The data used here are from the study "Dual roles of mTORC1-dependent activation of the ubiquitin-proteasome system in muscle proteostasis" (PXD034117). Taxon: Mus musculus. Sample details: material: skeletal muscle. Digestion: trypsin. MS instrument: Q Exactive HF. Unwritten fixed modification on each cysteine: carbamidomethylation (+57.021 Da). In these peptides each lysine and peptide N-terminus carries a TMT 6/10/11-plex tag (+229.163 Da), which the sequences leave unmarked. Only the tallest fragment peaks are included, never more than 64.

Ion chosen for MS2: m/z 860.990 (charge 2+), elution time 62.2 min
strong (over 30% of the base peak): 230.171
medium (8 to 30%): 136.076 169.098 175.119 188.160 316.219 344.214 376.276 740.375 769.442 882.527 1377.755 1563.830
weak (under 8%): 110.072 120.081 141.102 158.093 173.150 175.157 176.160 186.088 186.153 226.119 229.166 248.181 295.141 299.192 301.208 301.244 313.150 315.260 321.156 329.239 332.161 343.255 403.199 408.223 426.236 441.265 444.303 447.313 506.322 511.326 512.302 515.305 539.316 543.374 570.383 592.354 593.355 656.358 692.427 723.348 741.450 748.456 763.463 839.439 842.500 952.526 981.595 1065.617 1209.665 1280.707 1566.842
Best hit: NPAGSLLVPAYAYR
How sure: 99%
Mods: only the fixed ones
Elemental formula: C77[13C]4H126N19[15N]O21
Explained intensity: 61%
Source protein: Sialidase-2 (Neu2, Q9JMH3)
Protein's organism: Mus musculus
Measured neutral mass: 1719.965 Da
Peaks accounted for: 175.119 [y1], 740.375 [y6], 839.439 [y7], 952.526 [y8], 1065.617 [y9], 1209.665 [y11], 1280.707 [y12], 1377.755 [y13], 344.214 [b1], 441.265 [b2], 512.302 [b3], 656.358 [b5], 769.442 [b6], 882.527 [b7], 981.595 [b8], 158.093 [y1-NH3], 321.156 [y2-NH3], 723.348 [y6-NH3], 316.219 [a1], 741.450 [a6], 226.119 [internal PAG], 313.150 [internal PAGS], 332.161 [internal PAY], 403.199 [internal PAYA], 426.236 [internal PAGSL], 539.316 [internal PAGSLL], 136.076 [imm(Y)], 230.171 [intact tag]